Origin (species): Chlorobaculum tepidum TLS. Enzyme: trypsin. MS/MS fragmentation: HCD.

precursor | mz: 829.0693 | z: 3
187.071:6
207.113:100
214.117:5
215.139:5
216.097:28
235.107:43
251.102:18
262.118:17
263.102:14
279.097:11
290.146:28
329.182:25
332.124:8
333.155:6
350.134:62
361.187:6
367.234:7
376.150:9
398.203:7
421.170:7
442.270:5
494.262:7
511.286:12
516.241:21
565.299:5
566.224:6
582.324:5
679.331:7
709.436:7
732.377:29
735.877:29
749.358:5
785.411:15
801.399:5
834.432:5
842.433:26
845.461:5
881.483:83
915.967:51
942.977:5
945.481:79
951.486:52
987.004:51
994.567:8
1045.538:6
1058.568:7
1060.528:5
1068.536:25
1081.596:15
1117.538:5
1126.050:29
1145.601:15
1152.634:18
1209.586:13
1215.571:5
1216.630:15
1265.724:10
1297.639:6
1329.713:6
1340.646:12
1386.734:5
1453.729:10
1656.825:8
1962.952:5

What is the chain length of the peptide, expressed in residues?
Peptide length = 21 residues.

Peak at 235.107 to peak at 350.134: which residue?
The gap amounts to 115.027; the matching residue is aspartate (D) at residue mass 115.027.

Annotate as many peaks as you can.
  290.146 y2
  516.241 y4
  679.331 y11++
  735.877 y12++
  842.433 y14++
  915.967 y15++
  951.486 y16++
  987.004 y17++
  1068.536 y18++
  1126.050 y19++
  235.107 b2
  350.134 b3
  1209.586 y10-NH3
  1340.646 y11-NH3
  1453.729 y12-NH3
  942.977 y16-NH3++
  1117.538 y19-NH3++
  332.124 b3-H2O
  566.224 b5-H2O
  207.113 a2
  214.117 internal NV
  251.102 internal DY-CO
  262.118 internal FN
  263.102 internal FD
  279.097 internal DY
  333.155 internal AFN
  361.187 internal FNV
  421.170 internal DYAA

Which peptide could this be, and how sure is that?
  SFDYAAFNVLMQNQAIRPEDR, probability 99%
Probably co-isolated: TNILASIPVGEAM(ox)LGR, 2+, precursor 829.45. Ions: b2 216.097, b3 329.182, y7 749.358, y9 945.481, y10 1058.568, y11 1145.601, y12 1216.630, y13 1329.713